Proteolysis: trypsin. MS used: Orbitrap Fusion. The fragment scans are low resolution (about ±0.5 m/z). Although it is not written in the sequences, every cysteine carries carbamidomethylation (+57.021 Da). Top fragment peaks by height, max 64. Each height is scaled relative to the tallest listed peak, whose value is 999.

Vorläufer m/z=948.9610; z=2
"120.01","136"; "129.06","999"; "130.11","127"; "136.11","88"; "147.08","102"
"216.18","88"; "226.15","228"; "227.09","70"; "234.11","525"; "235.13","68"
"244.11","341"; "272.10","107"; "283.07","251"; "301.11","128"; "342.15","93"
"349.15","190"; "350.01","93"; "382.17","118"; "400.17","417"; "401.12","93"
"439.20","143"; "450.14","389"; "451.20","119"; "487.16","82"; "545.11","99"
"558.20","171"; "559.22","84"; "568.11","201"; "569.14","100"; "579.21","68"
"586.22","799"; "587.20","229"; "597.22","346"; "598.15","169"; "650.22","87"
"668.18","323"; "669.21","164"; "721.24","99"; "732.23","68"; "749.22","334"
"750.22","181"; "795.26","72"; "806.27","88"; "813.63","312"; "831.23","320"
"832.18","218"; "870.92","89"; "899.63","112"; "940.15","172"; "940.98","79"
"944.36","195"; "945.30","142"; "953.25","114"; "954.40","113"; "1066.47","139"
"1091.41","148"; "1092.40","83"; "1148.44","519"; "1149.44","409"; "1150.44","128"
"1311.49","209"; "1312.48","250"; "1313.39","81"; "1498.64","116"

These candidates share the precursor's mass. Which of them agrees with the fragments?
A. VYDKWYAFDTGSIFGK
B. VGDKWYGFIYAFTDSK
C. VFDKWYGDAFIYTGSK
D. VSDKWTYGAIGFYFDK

B, VGDKWYGFIYAFTDSK. Matches (b and y ions) = 2 for A, 21 for B, 5 for C and 2 for D.

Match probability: 99%
Annotated peaks: imm. F 120.01, a2 129.06, imm. Y 136.11, y1 147.08, y2 234.11, a3 244.11, b3 272.10, y3 349.15, b4-H2O 382.17, b4 400.17, b4 isotope 401.12, y4 450.14, y4 isotope 451.20, a5 558.20, b5-H2O 568.11, y5-H2O 579.21, b5 586.22, b5 isotope 587.20, y5 597.22, y5 isotope 598.15, y6-H2O 650.22, y6 668.18, y6 isotope 669.21, a6 721.24, b6-NH3 732.23, b6 or y12++ 749.22, b7 806.27, y13++ 813.63, y7 831.23, y7 isotope 832.18, y14++ 870.92, y15++ 899.63, parent-H2O++ 940.15, y8 944.36, y8 isotope 945.30, b8 953.25, b9 1066.47, y9 1091.41, y9 isotope 1092.40, y10 1148.44, y10 isotope 1149.44, y11 1311.49